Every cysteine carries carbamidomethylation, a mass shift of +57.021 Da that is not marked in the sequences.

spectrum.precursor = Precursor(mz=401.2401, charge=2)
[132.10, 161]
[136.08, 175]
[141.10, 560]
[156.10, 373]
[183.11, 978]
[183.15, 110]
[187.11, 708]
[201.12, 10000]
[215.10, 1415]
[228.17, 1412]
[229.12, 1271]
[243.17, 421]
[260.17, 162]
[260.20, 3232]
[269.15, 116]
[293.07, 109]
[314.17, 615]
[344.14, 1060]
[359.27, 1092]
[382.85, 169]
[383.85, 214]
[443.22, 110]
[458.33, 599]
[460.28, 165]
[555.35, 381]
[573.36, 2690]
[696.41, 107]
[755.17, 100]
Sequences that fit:
  DLDVVKL (prob. 0.99)
Formula: C36H64N8O12
Intensity explained: 88%
Residues the ladder does not order: D1-L2
Peak annotations: 201.12 [a_2] | 260.20 [y_2] | 573.36 [y_5] | 215.10 [int(DV)] | 228.17 [int(VK)] | 229.12 [b_2] | 359.27 [y_3] | 344.14 [b_3] | 187.11 [int(DV-CO)] | 314.17 [int(DVV)] | 458.33 [y_4] | 243.17 [y_2-NH3] | 555.35 [y_5-H2O] | 132.10 [y_1] | 443.22 [b_4]

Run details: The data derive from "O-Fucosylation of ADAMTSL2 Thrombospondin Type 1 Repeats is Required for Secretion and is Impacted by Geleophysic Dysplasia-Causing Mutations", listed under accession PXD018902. In terms of species, the sample is from Mus musculus. Recorded for this sample: strain: HEK293T (expression host); material: purified recombinant ADAMTSL2-Myc-6xHis protein. Proteins were cut into peptides with chymotrypsin. The mass spectrometer used was Q Exactive, with HCD as the fragmentation method.